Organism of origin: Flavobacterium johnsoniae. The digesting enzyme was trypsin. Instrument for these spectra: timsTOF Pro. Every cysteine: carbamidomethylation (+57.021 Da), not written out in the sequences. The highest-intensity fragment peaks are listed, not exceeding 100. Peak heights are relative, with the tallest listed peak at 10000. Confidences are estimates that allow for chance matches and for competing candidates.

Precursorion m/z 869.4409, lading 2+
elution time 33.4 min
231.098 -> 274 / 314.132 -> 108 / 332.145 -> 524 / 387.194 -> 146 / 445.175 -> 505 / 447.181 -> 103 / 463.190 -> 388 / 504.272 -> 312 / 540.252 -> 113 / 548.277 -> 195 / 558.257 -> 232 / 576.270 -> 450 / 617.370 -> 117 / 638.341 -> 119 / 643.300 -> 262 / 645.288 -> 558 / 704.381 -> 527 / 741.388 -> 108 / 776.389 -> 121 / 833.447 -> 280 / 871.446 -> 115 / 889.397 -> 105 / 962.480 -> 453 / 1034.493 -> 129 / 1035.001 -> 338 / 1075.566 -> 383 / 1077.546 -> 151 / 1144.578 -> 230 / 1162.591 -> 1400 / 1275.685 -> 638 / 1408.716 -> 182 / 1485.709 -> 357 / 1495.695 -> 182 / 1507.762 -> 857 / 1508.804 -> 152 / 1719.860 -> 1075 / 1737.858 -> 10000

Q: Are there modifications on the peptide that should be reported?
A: None.

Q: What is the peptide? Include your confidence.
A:
1) TETMISLEESINDKK (prob. 0.99)

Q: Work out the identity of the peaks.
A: 231.098 is b2 | 314.132 is b3-H2O | 332.145 is b3 | 445.175 is b4-H2O | 463.190 is b4 | 504.272 is y4 | 548.277 is a5 | 558.257 is b5-H2O | 576.270 is b5 | 617.370 is y5 | 638.341 is y11++ | 645.288 is b6-H2O | 704.381 is y6 | 776.389 is b7 | 833.447 is y7 | 962.480 is y8 | 1075.566 is y9 | 1144.578 is y10-H2O | 1162.591 is y10 | 1275.685 is y11 | 1507.762 is y13 | 1737.858 is p

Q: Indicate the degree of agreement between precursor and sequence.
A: Error in ppm: +9.8 (calculated m/z 869.4324).

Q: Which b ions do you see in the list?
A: b2, b3, b4, b5 and b7.

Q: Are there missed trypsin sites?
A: 1, namely after K14.